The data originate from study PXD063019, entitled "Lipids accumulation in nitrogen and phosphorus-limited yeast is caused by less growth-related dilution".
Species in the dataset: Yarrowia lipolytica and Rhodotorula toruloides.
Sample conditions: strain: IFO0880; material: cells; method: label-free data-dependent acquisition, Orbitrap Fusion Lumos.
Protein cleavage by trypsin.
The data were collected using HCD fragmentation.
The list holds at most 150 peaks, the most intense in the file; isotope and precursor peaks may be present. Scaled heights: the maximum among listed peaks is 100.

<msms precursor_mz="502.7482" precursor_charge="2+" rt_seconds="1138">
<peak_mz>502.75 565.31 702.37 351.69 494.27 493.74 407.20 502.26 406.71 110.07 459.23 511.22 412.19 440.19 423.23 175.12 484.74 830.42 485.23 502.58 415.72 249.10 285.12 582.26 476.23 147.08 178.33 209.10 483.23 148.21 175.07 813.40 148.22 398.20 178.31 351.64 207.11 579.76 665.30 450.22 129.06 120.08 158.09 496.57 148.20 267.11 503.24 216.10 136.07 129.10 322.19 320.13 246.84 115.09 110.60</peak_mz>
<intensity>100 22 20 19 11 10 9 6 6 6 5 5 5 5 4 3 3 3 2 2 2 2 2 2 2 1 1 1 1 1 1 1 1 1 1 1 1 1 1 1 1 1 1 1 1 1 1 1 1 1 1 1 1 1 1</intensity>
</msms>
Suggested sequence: SSQHAATFR [99%]
Mods: none | Formula: C42H65N15O14 | Monoisotopic mass: 1003.4835 Da | Precursor mass error: -1.7 ppm | Share of listed intensity explained: 87% | Bond coverage: 8 of 8 | Measured neutral mass: 1003.482 Da | Termini: one end was not made by the enzyme | Residues whose order the peaks leave open: none
Fragment matches: 110.07: imm H, 120.08: imm F, 147.08: a2, 158.09: y1-NH3, 175.07: b2, 175.12: y1, 209.10: internal-HA, 216.10: internal-SQ, 285.12: b3-H2O, 322.19: y2, 351.69: y6++, 406.71: y7-H2O++, 407.20: y7-NH3++, 412.19: a4, 415.72: y7++, 423.23: y3, 440.19: b4, 450.22: y8-H2O++, 459.23: y8++, 483.23: a5, 493.74: parent-H2O++, 494.27: y4, 502.75: parent++, 511.22: b5, 565.31: y5, 582.26: b6, 665.30: b7-H2O, 702.37: y6, 813.40: y7-NH3, 830.42: y7